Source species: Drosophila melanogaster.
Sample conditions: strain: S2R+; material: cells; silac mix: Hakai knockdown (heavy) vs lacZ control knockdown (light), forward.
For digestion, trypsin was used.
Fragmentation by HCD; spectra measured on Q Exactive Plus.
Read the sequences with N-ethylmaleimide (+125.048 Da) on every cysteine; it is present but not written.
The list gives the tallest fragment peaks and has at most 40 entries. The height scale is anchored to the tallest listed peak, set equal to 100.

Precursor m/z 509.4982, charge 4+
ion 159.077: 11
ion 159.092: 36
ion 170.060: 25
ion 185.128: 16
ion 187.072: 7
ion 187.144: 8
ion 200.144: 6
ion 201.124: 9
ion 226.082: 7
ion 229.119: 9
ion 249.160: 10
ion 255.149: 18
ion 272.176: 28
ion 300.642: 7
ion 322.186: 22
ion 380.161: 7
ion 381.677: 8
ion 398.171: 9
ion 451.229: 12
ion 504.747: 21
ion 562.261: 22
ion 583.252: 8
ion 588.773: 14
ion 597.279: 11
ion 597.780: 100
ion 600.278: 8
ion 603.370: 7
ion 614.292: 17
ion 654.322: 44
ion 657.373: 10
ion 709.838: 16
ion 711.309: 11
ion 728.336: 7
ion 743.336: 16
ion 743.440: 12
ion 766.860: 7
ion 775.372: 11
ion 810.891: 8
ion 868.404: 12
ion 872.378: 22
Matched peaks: 185.128 = y1, 322.186 = y2, 451.229 = y3, 614.292 = y4, 743.336 = y5, 872.378 = y6, 504.747 = y7^2+, 562.261 = y8^2+, 597.780 = y9^2+, 654.322 = y10^2+, 775.372 = y12^2+, 810.891 = y13^2+, 868.404 = y14^2+, 600.278 = b5, 728.336 = b6, 588.773 = y9-H2O^2+, 709.838 = y11-NH3^2+, 766.860 = y12-NH3^2+, 583.252 = b5-NH3, 711.309 = b6-NH3, 272.176 = a2, 159.077 = int. DA-CO, 187.072 = int. DA, 201.124 = int. LD-CO, 229.119 = int. LD, 159.092 = immonium W
Possible peptides:
  WLDANQLADK[Label:13C(6)15N(2)]EEYEHR[Label:13C(6)15N(4)], probability 99%
Calculated mass: 2033.9562 Da | Error: +3.7 ppm | Backbone bonds with an ion: 14 of 15 | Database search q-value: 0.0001 | Protein's organism: Drosophila melanogaster